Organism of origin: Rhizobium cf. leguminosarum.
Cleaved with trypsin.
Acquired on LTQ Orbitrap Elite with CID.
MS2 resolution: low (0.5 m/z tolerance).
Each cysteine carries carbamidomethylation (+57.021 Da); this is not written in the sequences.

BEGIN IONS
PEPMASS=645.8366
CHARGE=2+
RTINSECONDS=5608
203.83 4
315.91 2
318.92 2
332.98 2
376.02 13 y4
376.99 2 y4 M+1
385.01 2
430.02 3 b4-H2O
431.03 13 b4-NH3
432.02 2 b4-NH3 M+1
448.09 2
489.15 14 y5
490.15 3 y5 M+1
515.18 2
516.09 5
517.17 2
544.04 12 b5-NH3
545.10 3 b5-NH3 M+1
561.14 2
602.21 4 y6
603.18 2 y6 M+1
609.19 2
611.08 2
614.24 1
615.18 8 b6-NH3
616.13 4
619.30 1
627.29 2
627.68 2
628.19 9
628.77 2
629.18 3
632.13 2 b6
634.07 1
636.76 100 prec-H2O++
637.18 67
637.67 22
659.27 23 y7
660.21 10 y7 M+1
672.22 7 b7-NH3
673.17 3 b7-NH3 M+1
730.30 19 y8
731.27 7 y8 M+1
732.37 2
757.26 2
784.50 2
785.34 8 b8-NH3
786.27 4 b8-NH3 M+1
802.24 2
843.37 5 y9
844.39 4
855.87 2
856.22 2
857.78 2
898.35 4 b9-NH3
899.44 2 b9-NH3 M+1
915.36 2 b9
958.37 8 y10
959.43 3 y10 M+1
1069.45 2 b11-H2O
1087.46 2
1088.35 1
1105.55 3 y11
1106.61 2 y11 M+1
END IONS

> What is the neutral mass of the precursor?
The value is 1289.659 Da, the product of (m/z − 1.00728) and 2.

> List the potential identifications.
#1 QGFDLAGLLGDGK, probability 0.99

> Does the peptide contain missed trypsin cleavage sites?
No, none.

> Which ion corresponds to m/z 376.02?
Assignment for m/z 376.02: y4, i.e. the last 4 residues (GDGK), charge 1+.

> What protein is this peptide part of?
Molybdate ABC transporter substrate-binding protein (A4U53_26960, A0A179BKE9, Rhizobium leguminosarum), residues 131 to 143; the same sequence is also encoded elsewhere (other genes: 10).